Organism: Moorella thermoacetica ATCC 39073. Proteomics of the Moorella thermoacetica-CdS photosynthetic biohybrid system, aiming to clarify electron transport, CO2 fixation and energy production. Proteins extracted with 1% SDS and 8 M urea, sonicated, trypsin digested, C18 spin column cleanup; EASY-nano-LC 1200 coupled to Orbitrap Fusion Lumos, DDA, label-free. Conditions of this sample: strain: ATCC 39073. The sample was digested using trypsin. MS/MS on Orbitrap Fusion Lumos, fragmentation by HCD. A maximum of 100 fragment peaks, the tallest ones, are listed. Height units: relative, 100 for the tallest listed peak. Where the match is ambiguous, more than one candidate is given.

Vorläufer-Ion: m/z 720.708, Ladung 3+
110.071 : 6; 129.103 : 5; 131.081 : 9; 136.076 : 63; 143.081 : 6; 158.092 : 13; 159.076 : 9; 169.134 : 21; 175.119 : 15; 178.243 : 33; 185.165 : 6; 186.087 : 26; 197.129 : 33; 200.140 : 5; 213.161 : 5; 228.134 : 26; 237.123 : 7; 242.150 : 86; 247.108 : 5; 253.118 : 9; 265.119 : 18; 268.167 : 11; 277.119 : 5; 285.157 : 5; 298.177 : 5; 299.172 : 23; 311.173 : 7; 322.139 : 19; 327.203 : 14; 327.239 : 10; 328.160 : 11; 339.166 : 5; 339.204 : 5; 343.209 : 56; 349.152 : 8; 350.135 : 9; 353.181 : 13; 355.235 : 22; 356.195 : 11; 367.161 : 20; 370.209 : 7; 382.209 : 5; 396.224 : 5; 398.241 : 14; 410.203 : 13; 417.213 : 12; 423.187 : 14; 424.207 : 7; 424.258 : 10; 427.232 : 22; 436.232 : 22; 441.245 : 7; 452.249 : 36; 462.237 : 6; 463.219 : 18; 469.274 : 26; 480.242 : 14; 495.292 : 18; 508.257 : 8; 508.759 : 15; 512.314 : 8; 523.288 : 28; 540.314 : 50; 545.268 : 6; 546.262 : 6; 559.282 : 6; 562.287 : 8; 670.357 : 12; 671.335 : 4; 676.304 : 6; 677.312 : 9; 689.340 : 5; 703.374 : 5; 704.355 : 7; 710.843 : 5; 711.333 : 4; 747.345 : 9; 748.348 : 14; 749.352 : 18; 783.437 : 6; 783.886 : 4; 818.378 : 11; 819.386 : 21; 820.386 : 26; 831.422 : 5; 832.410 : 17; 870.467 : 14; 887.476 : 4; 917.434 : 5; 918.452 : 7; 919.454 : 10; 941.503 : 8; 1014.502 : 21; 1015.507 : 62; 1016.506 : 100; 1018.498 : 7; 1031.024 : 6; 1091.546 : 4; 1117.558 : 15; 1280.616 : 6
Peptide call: VGINLPHSASDQASLGTHIDK, probable, 90%
Chemical formula: C92H150N28O32
Theoretical neutral mass: 2159.0971 Da
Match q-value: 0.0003
Precursor neutral mass: 2159.102 Da
Assigned peaks:
mz,ion
670.36,y6+
783.44,y7+
870.47,y8+
941.50,y9+
783.89,y15++
832.41,y16++
1031.02,y20++
1091.55,b11+
689.34,b14++
427.23,y8-NH3++
480.24,b10-NH3++
129.10,a2+
110.07,immonium H